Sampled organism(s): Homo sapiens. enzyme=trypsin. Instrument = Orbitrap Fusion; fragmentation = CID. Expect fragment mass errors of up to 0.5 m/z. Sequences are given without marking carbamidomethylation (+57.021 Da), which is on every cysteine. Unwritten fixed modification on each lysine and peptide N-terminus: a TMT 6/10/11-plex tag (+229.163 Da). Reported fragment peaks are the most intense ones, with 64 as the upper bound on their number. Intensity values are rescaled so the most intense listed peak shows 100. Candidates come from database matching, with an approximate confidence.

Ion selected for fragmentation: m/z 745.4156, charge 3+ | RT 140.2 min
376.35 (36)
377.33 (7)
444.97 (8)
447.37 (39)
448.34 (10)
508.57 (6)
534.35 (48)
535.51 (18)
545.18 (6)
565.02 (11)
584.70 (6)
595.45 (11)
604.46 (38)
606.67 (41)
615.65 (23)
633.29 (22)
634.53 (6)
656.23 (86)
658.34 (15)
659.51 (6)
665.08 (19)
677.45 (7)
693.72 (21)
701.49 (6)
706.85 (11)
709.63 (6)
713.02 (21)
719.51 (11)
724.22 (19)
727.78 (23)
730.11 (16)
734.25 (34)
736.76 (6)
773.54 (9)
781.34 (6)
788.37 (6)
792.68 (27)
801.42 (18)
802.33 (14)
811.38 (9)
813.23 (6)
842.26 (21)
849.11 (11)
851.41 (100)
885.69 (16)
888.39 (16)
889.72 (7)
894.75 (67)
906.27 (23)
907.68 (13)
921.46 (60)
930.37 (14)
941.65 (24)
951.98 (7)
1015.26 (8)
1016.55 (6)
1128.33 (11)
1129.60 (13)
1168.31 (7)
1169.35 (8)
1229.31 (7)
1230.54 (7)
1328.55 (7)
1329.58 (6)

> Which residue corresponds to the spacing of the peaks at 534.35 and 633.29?
Gap of 98.94 observed, consistent with residue mass 99.07 for valine (V).

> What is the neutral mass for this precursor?
The calculation (m/z − 1.00728) × 3 returns 2233.225 Da.

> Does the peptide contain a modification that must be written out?
Negative.

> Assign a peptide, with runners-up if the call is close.
ALDEPPYLTVGTDVSAK - very strong

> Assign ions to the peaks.
376.35 = y(1); 377.33 = y(1) isotope; 447.37 = y(2); 448.34 = y(2) isotope; 534.35 = y(3); 535.51 = y(3) isotope; 565.02 = b(8) 2+; 606.67 = b(9)-H2O 2+; 615.65 = b(9) 2+; 633.29 = y(4); 656.23 = b(10)-H2O 2+; 658.34 = b(4); 659.51 = b(4) isotope; 665.08 = b(10) 2+; 693.72 = b(11) 2+; 792.68 = b(13)-H2O 2+; 801.42 = b(13) 2+; 851.41 = b(14) 2+; 885.69 = b(15)-H2O 2+; 894.75 = b(15) 2+; 906.27 = y(7); 930.37 = b(16) 2+; 1328.55 = b(10); 1329.58 = b(10) isotope

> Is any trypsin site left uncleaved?
It has none.

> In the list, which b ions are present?
b4, b8, b9, b10, b11, b13, b14, b15 and b16.

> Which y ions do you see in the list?
y1, y2, y3, y4 and y7.